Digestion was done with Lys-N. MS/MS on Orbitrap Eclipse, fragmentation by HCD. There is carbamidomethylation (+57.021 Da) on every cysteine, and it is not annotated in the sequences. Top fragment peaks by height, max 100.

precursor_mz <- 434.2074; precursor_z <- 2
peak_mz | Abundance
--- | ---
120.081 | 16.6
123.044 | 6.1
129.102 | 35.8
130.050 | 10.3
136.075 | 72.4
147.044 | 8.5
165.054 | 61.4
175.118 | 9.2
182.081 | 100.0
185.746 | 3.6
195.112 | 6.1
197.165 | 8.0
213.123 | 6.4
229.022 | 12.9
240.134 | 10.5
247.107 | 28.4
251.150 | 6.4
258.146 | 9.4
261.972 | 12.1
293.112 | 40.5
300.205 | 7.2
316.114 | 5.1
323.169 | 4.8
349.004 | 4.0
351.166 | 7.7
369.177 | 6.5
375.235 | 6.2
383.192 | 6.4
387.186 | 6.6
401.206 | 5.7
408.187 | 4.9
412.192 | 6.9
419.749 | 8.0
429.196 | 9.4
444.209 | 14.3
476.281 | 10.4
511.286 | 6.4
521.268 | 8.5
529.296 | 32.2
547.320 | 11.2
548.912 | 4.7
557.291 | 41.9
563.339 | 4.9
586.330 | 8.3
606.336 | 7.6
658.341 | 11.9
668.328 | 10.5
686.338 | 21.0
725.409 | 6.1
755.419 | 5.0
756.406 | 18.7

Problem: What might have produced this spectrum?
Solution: KEEGIEY (confidence 0.99)

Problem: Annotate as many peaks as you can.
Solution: 182.081 is y1 +Y | 258.146 is b2 +KE | 387.186 is b3 +E | 444.209 is b4 +G | 557.291 is b5 +I | 686.338 is b6 +E | 293.112 is y2-H2O | 240.134 is b2-H2O | 369.177 is b3-H2O | 668.328 is b6-H2O | 529.296 is a5 | 658.341 is a6 | 316.114 is internal EEG | 429.196 is internal EEGI | 136.075 is immonium Y

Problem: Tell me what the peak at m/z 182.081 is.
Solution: m/z 182.081 represents y1, namely the last residue (Y), charge 1+.

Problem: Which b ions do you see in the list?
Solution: b2, b3, b4, b5 and b6.